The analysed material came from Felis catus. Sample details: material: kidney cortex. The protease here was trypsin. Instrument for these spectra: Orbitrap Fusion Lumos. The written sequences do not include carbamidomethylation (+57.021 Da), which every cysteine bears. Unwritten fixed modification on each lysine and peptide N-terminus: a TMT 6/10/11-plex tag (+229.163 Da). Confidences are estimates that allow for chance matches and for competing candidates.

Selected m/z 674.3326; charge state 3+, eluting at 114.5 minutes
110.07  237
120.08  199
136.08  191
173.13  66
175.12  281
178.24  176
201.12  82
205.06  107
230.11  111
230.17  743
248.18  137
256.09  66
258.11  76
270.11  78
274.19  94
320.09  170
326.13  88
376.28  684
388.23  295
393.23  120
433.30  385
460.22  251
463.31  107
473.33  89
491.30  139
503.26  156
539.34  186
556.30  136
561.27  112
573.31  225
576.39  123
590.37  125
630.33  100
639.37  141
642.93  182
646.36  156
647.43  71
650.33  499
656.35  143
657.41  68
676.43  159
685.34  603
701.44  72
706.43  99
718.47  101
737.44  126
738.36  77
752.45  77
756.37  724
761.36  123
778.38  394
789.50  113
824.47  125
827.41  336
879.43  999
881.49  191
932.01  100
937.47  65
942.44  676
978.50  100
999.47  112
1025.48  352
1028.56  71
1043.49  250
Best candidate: YYEAADTVTQFDNVR
Reliability: high, 99%
Bond coverage: 14 of 14; From protein: SWI/SNF related, matrix associated, actin dependent regulator of chromatin subfamily c member 2 (SMARCC2, A0ABI7ZTV6); Protein positions: 14-28; Protein's organism: Felis catus; Measured neutral mass: 2019.976 Da; Residues whose order the peaks leave open: none
Marked peaks:
120.08,imm. F
136.08,imm. Y
173.13,internal TV-28
175.12,y1
201.12,internal TV
230.11,internal TQ
230.17,tag ion
258.11,internal AAD
274.19,y2
388.23,y3
393.23,b1
503.26,y4
556.30,b2
650.33,y5
685.34,b3
738.36,b4-18
756.37,b4
761.36,y6-17
778.38,y6
827.41,b5
879.43,y7
942.44,b6
978.50,y8
1025.48,b7-18
1043.49,b7